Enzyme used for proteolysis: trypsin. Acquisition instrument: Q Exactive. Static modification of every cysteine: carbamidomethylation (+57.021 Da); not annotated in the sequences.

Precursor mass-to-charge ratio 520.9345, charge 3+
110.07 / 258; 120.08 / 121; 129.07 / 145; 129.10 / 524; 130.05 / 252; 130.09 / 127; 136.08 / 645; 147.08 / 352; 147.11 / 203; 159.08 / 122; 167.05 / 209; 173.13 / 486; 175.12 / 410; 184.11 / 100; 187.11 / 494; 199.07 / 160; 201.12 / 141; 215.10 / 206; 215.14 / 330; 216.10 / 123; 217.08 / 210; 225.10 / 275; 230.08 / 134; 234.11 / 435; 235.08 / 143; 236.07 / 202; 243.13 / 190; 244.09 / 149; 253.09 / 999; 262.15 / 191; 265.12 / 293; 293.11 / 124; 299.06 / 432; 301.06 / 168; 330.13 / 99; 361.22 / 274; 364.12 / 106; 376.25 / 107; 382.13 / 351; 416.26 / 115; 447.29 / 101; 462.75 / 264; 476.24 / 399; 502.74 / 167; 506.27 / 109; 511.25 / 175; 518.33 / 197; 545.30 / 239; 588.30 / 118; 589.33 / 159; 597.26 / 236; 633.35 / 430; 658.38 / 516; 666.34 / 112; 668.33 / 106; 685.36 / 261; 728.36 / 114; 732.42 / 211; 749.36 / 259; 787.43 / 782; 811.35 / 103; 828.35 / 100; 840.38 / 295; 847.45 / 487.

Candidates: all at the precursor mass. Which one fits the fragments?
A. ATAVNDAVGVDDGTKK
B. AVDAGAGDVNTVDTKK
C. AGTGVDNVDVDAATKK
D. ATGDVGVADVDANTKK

The answer is C. Ion matches (b and y): 2 for A, 2 for B, 10 for C and 3 for D.

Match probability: 0.99
Assigned peaks: 129.07 (b2+), 129.10 (y1-H2O+), 130.09 (y1-NH3+), 147.11 (y1+), 376.25 (y3+), 447.29 (y4+), 518.33 (y5+), 588.30 (y11++), 597.26 (b7-H2O+), 633.35 (y6+), 666.34 (y13++), 732.42 (y7+), 811.35 (b9-H2O+), 847.45 (y8+)